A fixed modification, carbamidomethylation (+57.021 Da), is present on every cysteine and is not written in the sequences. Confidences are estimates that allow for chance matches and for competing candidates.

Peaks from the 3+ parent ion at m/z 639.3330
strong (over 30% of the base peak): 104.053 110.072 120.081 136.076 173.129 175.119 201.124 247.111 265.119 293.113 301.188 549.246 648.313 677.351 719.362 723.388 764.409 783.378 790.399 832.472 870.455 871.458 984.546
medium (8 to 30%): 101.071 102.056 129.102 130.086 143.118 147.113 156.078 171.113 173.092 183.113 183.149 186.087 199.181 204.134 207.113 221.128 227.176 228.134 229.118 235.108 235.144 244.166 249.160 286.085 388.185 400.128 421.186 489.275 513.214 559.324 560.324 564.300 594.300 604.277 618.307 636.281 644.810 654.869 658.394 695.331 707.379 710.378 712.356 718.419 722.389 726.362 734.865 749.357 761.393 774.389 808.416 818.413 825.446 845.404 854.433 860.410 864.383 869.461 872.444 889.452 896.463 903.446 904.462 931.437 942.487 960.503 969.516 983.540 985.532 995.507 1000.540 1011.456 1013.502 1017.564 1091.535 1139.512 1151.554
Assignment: ILGEGNAGLMGLATESTPGK (confidence 99%)
Modified residues: none | Formula: C81H138N22O29S | Monoisotopic mass: 1914.9721 Da | Precursor mass error: +2.7 ppm | Share of listed intensity explained: 24% | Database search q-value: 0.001 | From protein: Bromodomain-containing protein 2 (BRD2, A0A8V0XJ66) | Location: 11-30 | Precursor neutral mass: 1914.977 Da | Order not shown by the fragments: G3-G8, S16-T17
Peak labels:
| m/z | ion |
|---|---|
| 102.056 | E immonium |
| 104.053 | M immonium |
| 129.102 | y1-H2O |
| 130.086 | y1-NH3 |
| 147.113 | y1 |
| 199.181 | a2 |
| 204.134 | y2 |
| 227.176 | b2 |
| 301.188 | y3 |
| 489.275 | y5 |
| 594.300 | y12-NH3++ |
| 618.307 | y6 |
| 695.331 | b8-NH3 |
| 712.356 | b8 |
| 719.362 | y7 |
| 790.399 | y8 |
| 808.416 | b9-NH3 |
| 825.446 | b9 |
| 845.404 | y18++ |
| 942.487 | y10-H2O |
| 960.503 | y10 |
| 995.507 | b11-H2O |
| 1013.502 | b11 |
| 1091.535 | y11 |

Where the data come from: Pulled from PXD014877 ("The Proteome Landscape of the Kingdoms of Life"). A survey of the proteomes of about 100 taxonomically diverse organisms from all kingdoms of life (bacteria, archaea, protists, fungi, plants, animals), measured with one standardized workflow using a microstructured chromatography column. Eukaryotic digests were split into 8 high-pH reversed-phase fractions, while prokaryotes were measured as single runs. The data are used to compare proteome composition across species and to train peptide property prediction. Sample conditions: organism: Gallus gallus; fraction: high-pH fraction 7. The enzyme used for digestion was trypsin. Instrument = Q Exactive; fragmentation = HCD.